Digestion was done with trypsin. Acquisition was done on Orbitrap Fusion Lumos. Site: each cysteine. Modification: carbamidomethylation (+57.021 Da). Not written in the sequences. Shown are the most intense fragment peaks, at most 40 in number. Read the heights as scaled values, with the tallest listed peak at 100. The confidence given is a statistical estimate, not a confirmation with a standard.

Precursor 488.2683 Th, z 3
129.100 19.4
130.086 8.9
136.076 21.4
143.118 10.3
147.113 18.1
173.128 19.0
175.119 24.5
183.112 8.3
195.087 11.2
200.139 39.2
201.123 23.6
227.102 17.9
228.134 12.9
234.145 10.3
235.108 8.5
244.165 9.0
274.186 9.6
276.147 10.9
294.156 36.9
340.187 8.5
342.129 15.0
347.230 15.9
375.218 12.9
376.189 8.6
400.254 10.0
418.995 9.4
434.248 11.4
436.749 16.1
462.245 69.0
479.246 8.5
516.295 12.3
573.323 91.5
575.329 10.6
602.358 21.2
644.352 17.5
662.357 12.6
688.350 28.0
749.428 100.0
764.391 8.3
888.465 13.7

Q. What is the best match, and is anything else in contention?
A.
  HGVPALSIDPEISK | secure, 99%

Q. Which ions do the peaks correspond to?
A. [(147.113, "y(1)"), (234.145, "y(2)"), (347.230, "y(3)"), (573.323, "y(5)"), (688.350, "y(6)"), (888.465, "y(8)"), (195.087, "b(2)"), (294.156, "b(3)"), (462.245, "b(5)"), (575.329, "b(6)"), (662.357, "b(7)"), (130.086, "y(1)-NH3"), (276.147, "b(3)-H2O"), (644.352, "b(7)-H2O"), (434.248, "a(5)"), (173.128, "internal LS-CO"), (183.112, "internal LS-H2O"), (201.123, "internal LS"), (227.102, "internal PE"), (340.187, "internal PEI"), (342.129, "internal DPE")]

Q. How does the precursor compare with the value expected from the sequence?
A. +0.2 ppm, based on a calculated m/z of 488.2682.